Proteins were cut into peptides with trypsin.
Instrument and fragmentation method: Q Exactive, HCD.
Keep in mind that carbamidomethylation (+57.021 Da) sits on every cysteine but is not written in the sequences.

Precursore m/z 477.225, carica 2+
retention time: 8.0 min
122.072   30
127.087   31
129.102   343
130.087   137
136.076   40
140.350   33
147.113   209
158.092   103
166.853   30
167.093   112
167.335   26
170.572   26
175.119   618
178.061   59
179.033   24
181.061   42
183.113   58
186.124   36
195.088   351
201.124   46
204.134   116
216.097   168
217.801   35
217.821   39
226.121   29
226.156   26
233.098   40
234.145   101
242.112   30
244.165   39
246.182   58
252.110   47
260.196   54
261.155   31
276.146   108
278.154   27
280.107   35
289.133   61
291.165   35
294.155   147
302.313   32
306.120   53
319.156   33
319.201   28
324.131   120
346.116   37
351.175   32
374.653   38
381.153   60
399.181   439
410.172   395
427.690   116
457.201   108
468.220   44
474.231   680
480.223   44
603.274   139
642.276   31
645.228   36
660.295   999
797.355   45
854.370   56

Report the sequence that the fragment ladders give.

The neutral mass calculated from the precursor m/z 477.225 and charge 2+ is 952.435 Da.

Starting from water plus a proton (19.018), the y series reads from the C-terminus:
y1 175.119: +156.101 = R
y 474.231: +299.112 = an unresolved gap
y 603.274: +129.043 = E
y 660.295: +57.021 = G
y 797.355: +137.060 = H
y 854.370: +57.015 = G
The whole peptide (MH+) lies 99.07 above the last y ion, matching V

In the b series, reading runs from the N-terminus and begins at a proton (1.007):
b 294.155: +293.148 = possibly H + R (order not shown)
b 351.175: +57.020 = G
b 480.223: +129.048 = E

Combined: VGHGE[299.112 Da]R. These steps give only the mass of each gap.

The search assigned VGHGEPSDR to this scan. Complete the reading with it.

PSD weighs 299.112, for the gap of 299.112.
Its calculated mass is 952.436 Da, and the precursor gives 952.435.

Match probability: 99%
Identified fragments:
175.119 y1
474.231 y4
603.274 y5
660.295 y6
797.355 y7
399.181 y7(2+)
854.370 y8
427.690 y8(2+)
294.155 b3
351.175 b4
480.223 b5
158.092 y1-NH3
457.201 y4-NH3
276.146 b3-H2O
129.102 a2
468.220 precursor-H2O(2+)
167.093 GH-CO internal
195.088 GH internal
252.110 GHG internal
306.120 HGE-H2O internal
324.131 HGE internal
381.153 GHGE internal